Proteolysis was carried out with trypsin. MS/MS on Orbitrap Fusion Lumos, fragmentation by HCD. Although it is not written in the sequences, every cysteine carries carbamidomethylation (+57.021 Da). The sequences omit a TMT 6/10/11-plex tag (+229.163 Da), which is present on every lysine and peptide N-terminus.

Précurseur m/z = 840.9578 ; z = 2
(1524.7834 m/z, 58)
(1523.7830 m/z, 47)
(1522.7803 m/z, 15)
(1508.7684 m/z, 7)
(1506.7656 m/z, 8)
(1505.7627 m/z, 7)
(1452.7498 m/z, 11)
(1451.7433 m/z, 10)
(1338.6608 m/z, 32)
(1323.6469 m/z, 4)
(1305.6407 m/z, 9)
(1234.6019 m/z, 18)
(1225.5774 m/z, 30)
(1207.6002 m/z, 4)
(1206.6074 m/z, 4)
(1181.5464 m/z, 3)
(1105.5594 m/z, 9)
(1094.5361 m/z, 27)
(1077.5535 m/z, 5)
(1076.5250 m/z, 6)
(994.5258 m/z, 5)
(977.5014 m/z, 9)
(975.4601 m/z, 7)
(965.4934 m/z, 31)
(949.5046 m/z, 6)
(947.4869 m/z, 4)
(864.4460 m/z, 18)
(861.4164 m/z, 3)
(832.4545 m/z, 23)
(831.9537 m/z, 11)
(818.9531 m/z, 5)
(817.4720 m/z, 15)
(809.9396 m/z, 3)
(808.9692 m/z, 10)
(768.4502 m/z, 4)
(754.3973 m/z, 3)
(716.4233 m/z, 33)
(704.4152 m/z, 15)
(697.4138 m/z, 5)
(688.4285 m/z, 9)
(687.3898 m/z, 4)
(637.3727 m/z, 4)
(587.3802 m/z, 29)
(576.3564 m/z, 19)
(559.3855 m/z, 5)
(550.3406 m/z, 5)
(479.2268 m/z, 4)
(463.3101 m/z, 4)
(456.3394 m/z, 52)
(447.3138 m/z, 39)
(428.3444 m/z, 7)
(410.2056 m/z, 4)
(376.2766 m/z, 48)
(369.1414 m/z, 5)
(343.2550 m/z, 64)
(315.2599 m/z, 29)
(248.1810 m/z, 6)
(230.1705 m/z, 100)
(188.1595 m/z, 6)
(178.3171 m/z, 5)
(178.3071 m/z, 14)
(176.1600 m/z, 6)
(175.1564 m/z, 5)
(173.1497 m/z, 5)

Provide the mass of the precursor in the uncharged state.
The neutral mass is 1679.901 Da, from (m/z − 1.00728) × 2.

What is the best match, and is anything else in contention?
1. LLMETCQEAK | firm

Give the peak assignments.
* 230.1705 = intact tag
* 343.2550 = b(1)
* 456.3394 = b(2)
* 376.2766 = y(1)
* 447.3138 = y(2)
* 716.4233 = b(4)
* 1338.6608 = y(9)
* 965.4934 = y(6)
* 1225.5774 = y(8)
* 587.3802 = b(3)
* 315.2599 = a(1)
* 1094.5361 = y(7)
* 576.3564 = y(3)
* 864.4460 = y(5)
* 1234.6019 = b(8)
* 817.4720 = b(5)
* 704.4152 = y(4)
* 831.9537 = precursor-H2O++
* 977.5014 = b(6)
* 1105.5594 = b(7)
* 1305.6407 = b(9)
* 688.4285 = a(4)
* 428.3444 = a(2)
* 1076.5250 = y(7)-H2O
* 949.5046 = a(6)
* 559.3855 = a(3)
* 1207.6002 = a(8) isotope
* 687.3898 = y(4)-NH3
* 1206.6074 = a(8)
* 947.4869 = y(6)-H2O

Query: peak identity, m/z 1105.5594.
The ion b(7) accounts for m/z 1105.5594: the first 7 residues (LLMETCQ), charge 1+.